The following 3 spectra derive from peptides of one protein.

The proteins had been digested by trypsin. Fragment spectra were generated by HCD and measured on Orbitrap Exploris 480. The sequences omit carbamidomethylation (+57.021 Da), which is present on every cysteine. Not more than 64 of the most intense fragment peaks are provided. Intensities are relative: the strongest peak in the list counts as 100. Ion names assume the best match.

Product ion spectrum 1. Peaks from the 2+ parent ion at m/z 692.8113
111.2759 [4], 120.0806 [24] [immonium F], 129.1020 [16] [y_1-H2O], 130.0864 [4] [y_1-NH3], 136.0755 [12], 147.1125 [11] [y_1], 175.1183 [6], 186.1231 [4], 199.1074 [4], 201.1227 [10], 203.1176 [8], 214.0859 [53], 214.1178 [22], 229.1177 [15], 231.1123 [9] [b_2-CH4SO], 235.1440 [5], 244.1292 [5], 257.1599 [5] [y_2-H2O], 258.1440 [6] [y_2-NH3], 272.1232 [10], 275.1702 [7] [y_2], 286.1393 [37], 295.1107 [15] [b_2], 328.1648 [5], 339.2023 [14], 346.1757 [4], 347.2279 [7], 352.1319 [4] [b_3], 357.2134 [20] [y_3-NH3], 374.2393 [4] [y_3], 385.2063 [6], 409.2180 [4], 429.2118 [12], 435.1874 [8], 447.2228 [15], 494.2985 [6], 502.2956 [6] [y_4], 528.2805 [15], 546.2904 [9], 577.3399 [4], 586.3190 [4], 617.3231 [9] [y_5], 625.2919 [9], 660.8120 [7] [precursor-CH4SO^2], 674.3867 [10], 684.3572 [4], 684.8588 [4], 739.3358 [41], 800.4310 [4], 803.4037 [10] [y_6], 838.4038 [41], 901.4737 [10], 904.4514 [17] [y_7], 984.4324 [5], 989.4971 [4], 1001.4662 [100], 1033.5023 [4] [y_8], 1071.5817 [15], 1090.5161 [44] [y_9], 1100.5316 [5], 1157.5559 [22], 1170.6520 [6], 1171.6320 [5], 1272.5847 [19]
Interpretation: FM(+15.99)GETWDQVQK, probability 99%
Further peaks fit a co-eluting peptide: IDGVYVNSEYAR/2 at m/z 693.34, with y_1 175.1183, b_2 229.1177, b_3 286.1393, b_4 385.2063, y_3 409.2180, y_5 625.2919, y_6 739.3358, y_7 838.4038, y_8 1001.4662, y_9 1100.5316, y_10 1157.5559, y_11 1272.5847

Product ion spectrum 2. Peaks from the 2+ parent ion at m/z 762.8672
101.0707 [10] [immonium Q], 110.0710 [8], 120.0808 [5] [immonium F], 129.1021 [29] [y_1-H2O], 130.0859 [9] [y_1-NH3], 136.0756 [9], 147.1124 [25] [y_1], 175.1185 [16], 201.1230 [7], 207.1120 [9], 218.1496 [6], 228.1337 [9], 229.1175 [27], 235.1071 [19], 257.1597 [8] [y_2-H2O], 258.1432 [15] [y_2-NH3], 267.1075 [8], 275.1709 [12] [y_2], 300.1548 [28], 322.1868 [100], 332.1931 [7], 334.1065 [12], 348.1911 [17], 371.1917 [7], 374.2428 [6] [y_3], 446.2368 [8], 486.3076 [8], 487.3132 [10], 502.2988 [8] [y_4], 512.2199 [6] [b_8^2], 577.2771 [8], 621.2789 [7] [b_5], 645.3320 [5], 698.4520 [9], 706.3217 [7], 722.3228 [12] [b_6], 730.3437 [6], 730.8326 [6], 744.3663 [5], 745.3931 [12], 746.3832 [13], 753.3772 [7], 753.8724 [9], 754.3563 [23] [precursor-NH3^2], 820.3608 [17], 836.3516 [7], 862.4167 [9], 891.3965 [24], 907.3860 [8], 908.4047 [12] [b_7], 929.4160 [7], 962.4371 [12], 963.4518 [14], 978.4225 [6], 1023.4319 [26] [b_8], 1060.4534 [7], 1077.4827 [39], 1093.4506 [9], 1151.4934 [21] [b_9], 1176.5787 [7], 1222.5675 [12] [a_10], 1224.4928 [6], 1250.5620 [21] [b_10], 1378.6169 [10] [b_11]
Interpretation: RFMGETWDQVQK, probability 99%
Further peaks fit a co-eluting peptide: IDAM(+15.99)DAANEMNNAK/2 at m/z 762.32, with y_2 218.1496, b_2 229.1175, b_3 300.1548, y_3 332.1931, y_4 446.2368, y_5 577.2771, y_6 706.3217, y_7 820.3608, y_8 891.3965, y_9 962.4371, y_11 1224.4928

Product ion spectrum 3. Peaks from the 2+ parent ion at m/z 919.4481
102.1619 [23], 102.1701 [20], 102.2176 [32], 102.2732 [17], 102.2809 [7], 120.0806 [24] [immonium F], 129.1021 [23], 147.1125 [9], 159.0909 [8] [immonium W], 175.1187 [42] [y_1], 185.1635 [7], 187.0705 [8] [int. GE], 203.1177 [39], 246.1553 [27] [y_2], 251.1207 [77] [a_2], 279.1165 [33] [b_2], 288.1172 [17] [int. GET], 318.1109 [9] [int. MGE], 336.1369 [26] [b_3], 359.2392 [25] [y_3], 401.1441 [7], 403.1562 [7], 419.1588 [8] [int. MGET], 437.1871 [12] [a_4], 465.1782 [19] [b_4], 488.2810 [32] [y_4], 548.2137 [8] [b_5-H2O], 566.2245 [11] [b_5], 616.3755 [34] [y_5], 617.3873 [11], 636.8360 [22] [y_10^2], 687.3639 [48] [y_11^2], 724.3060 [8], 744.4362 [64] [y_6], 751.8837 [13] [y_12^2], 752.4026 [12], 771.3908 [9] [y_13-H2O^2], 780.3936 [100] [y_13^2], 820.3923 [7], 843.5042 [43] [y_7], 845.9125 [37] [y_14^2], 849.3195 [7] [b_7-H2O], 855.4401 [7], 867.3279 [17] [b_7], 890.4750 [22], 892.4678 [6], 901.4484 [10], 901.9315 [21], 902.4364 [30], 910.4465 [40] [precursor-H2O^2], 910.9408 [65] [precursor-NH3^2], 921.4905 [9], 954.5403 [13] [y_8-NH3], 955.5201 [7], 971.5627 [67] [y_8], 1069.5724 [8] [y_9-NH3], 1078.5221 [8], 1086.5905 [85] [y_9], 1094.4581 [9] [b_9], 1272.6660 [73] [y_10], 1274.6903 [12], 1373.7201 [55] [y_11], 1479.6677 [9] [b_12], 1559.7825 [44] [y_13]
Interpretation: FMGETWDQVQKEIAR, probability 99%

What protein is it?
Chaperone protein DnaK (dnaK, A0A6N2W131, Bacteroides intestinalis).

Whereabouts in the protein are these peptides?
RFMGETWDQVQK (71-82), FMGETWDQVQK (72-82), FMGETWDQVQKEIAR (72-86).

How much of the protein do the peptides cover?
They account for 16 of the protein's 639 residues (3%).